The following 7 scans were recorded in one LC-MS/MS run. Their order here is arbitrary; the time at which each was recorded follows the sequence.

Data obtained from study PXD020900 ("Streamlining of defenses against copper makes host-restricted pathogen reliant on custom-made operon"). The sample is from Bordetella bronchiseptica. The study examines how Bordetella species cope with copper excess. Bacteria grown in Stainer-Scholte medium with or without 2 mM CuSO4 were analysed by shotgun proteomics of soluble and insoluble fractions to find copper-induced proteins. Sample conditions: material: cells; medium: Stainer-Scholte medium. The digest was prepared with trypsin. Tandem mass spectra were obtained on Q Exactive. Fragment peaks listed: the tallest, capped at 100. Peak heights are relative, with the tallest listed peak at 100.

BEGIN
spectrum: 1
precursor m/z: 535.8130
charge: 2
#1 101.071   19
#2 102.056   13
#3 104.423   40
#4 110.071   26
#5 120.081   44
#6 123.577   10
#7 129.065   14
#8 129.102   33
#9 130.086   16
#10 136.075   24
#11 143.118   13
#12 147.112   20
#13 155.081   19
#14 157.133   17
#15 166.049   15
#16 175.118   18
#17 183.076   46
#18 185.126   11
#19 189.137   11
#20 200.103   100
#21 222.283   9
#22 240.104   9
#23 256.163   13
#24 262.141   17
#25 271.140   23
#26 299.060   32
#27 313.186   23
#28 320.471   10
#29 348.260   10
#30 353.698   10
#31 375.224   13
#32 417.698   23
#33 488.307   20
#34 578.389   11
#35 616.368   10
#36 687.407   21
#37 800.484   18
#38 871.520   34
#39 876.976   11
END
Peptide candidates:
* AQALAQLLDK (very high, 99%)
Matched peaks: 101.071 -> immonium Q | 129.102 -> y1-H2O | 130.086 -> y1-NH3 | 147.112 -> y1 | 157.133 -> AL-CO internal | 183.076 -> b2-NH3 | 185.126 -> AL internal | 200.103 -> b2 | 256.163 -> ALA internal | 262.141 -> y2 | 271.140 -> b3 | 313.186 -> QAL internal | 375.224 -> y3 | 488.307 -> y4 | 616.368 -> y5 | 687.407 -> y6 | 800.484 -> y7 | 871.520 -> y8
Eluted at 135.4 min

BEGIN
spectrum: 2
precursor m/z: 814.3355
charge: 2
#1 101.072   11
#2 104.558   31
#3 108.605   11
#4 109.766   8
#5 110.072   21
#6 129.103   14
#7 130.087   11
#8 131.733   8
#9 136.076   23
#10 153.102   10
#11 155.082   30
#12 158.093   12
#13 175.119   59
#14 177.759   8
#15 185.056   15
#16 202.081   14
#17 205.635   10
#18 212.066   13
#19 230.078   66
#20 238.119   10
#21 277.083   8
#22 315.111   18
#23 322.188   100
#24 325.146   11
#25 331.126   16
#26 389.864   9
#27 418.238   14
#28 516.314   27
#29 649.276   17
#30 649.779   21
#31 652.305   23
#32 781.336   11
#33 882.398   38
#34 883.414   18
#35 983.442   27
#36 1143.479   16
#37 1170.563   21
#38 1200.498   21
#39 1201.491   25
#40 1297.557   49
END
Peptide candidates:
* DNTPGC[+57.0215]TTESQDFR (very high, 99%)
Matched peaks: 101.072 -> immonium Q | 155.082 -> PG internal | 158.093 -> y1-NH3 | 175.119 -> y1 | 202.081 -> a2 | 212.066 -> b2-H2O | 230.078 -> b2 | 315.111 -> PGC[+57.0215] internal | 322.188 -> y2 | 331.126 -> b3 | 649.276 -> y11 2+ | 649.779 -> y11 2+ 13C | 652.305 -> y5 | 882.398 -> y7 | 983.442 -> y8 | 1143.479 -> y9 | 1200.498 -> y10 | 1201.491 -> y10 13C | 1297.557 -> y11
Eluted at 79.2 min

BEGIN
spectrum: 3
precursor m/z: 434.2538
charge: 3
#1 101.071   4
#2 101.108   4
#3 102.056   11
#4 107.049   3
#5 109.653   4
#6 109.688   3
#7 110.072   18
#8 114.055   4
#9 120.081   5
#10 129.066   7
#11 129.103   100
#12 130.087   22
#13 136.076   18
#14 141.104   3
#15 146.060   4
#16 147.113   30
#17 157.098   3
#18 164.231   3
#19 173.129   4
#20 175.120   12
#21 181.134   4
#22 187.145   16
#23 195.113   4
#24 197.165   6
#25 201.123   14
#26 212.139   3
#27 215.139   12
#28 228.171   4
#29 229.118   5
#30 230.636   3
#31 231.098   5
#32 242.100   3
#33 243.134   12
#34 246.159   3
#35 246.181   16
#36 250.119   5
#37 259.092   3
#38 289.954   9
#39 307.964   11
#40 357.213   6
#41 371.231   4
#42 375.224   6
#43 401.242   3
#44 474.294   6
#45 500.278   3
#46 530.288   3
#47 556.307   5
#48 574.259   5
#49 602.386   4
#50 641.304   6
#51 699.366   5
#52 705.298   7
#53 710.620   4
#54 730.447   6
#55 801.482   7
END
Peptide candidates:
* KLEEAGAKVEVK (very high, 99%)
Matched peaks: 101.108 -> a1 | 102.056 -> immonium E | 129.103 -> y1-H2O | 130.087 -> y1-NH3 | 147.113 -> y1 | 228.171 -> y2-H2O | 246.181 -> y2 | 357.213 -> y3-H2O | 371.231 -> b3 | 375.224 -> y3 | 401.242 -> y8 2+ | 474.294 -> y4 | 500.278 -> b4 | 530.288 -> y10 2+ | 602.386 -> y5 | 699.366 -> b7 | 730.447 -> y7 | 801.482 -> y8
Eluted at 36.8 min

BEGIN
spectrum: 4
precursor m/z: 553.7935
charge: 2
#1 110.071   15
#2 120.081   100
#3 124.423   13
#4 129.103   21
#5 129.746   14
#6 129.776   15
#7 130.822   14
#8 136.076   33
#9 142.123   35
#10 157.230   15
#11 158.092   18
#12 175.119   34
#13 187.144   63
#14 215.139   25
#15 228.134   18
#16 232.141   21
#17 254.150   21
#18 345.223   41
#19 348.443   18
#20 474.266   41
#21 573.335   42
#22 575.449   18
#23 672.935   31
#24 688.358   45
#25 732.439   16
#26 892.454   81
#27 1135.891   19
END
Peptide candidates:
* LTGFDVEIGR (very high, 99%)
Matched peaks: 120.081 -> immonium F | 158.092 -> y1-NH3 | 175.119 -> y1 | 187.144 -> a2 | 215.139 -> b2 | 232.141 -> y2 | 254.150 -> b3-H2O | 345.223 -> y3 | 474.266 -> y4 | 573.335 -> y5 | 688.358 -> y6 | 892.454 -> y8
Eluted at 156.7 min

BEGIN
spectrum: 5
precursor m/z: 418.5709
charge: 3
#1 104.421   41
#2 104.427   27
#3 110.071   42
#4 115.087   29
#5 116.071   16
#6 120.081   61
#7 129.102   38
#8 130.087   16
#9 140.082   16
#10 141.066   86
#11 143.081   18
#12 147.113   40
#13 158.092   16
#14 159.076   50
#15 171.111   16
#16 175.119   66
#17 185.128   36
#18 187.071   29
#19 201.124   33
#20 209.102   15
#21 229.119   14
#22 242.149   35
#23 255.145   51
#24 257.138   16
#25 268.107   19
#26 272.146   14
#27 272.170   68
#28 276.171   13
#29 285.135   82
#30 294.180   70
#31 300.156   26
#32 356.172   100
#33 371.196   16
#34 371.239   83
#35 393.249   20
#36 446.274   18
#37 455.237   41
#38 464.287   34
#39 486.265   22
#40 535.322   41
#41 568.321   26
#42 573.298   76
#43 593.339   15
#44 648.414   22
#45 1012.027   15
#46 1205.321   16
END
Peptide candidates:
* FHAVILSDVPR (very high, 99%)
Matched peaks: 110.071 -> immonium H | 120.081 -> immonium F | 158.092 -> y1-NH3 | 171.111 -> AV internal | 175.119 -> y1 | 201.124 -> LS internal | 209.102 -> HA internal | 255.145 -> y2-NH3 | 257.138 -> a2 | 272.170 -> y2 | 285.135 -> b2 | 356.172 -> b3 | 371.239 -> y3 | 455.237 -> b4 | 486.265 -> y4 | 568.321 -> b5 | 573.298 -> y5
Likely co-fragmented peptide: ADLAAVFK (2+), giving 147.113 -> y1 | 187.071 -> b2 | 294.180 -> y2 | 300.156 -> b3 | 393.249 -> y3 | 464.287 -> y4 | 535.322 -> y5
Eluted at 128.2 min

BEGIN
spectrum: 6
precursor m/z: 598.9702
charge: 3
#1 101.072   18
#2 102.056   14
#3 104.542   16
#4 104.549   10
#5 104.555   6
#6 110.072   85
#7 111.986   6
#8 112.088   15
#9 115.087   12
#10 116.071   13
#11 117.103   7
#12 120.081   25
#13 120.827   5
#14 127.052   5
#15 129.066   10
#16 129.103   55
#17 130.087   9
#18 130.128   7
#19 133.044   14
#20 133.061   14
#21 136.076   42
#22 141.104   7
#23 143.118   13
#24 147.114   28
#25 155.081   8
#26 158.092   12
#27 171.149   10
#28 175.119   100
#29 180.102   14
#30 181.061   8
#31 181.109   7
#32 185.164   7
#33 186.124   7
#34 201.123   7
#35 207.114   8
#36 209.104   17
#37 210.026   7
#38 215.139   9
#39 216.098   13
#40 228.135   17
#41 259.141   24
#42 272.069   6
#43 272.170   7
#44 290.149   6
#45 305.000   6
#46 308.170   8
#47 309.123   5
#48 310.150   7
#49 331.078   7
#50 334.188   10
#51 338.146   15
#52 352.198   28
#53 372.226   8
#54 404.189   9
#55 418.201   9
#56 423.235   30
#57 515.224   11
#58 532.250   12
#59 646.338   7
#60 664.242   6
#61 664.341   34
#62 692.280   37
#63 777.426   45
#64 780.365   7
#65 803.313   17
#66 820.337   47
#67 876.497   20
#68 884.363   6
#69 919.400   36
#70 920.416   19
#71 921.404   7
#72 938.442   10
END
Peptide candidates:
* ITHAPSGIVVQC[+57.0215]QNDR (very high, 99%)
Matched peaks: 101.072 -> immonium Q | 110.072 -> immonium H | 112.088 -> immonium R-NH3 | 133.044 -> immonium C(cam) | 158.092 -> y1-NH3 | 175.119 -> y1 | 181.109 -> HA-CO internal | 209.104 -> HA internal | 215.139 -> b2 | 228.135 -> VQ internal | 290.149 -> y2 | 310.150 -> THA internal | 334.188 -> b3-H2O | 352.198 -> b3 | 404.189 -> y3 | 423.235 -> b4 | 515.224 -> y4-NH3 | 532.250 -> y4 | 646.338 -> b7-H2O | 664.341 -> b7 | 692.280 -> y5 | 777.426 -> b8 | 803.313 -> y6-NH3 | 820.337 -> y6 | 876.497 -> b9 | 919.400 -> y7
Eluted at 77.3 min

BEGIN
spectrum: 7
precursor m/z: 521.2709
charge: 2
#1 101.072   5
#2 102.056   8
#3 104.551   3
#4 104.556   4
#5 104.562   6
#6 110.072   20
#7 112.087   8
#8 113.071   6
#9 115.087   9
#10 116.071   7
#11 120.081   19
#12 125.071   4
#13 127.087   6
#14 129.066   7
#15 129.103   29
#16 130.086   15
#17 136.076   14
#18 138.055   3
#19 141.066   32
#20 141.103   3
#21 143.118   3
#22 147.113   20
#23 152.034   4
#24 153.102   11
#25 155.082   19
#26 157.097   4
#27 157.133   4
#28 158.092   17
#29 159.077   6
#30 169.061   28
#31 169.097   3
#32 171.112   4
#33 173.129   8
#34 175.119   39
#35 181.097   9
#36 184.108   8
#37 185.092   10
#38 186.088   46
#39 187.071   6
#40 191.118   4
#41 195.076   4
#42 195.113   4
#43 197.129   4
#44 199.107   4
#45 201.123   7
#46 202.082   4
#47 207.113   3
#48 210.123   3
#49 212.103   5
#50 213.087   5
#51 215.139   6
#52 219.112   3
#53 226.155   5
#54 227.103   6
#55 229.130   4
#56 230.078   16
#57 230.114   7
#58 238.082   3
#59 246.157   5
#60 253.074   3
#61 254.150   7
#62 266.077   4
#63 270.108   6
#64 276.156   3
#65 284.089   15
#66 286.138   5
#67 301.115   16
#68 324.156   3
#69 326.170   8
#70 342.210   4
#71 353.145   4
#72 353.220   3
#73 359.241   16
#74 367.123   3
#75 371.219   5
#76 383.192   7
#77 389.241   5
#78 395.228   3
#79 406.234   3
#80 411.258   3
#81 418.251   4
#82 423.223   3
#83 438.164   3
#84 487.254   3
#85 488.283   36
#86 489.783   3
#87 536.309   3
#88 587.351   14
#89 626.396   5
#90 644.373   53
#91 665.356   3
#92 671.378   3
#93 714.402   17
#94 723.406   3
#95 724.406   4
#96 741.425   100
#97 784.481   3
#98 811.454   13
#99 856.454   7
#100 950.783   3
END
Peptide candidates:
* ANDPGVELAR (very high, 99%)
Matched peaks: 102.056 -> immonium E | 112.087 -> immonium R-NH3 | 127.087 -> PG-CO internal | 129.103 -> GV-CO internal | 155.082 -> PG internal | 157.097 -> GV internal | 158.092 -> a2 | 169.061 -> b2-NH3 | 175.119 -> y1 | 185.092 -> DP-CO internal | 186.088 -> b2 | 202.082 -> ND-CO internal | 213.087 -> DP internal | 229.130 -> y2-NH3 | 230.078 -> ND internal | 246.157 -> y2 | 254.150 -> PGV internal | 270.108 -> DPG internal | 284.089 -> b3-NH3 | 286.138 -> GVE internal | 301.115 -> b3 | 342.210 -> y3-NH3 | 359.241 -> y3 | 371.219 -> y7 2+ | 383.192 -> PGVE internal | 438.164 -> b5-NH3 | 488.283 -> y4 | 587.351 -> y5 | 644.373 -> y6 | 724.406 -> y7-NH3 | 741.425 -> y7 | 856.454 -> y8
Eluted at 74.7 min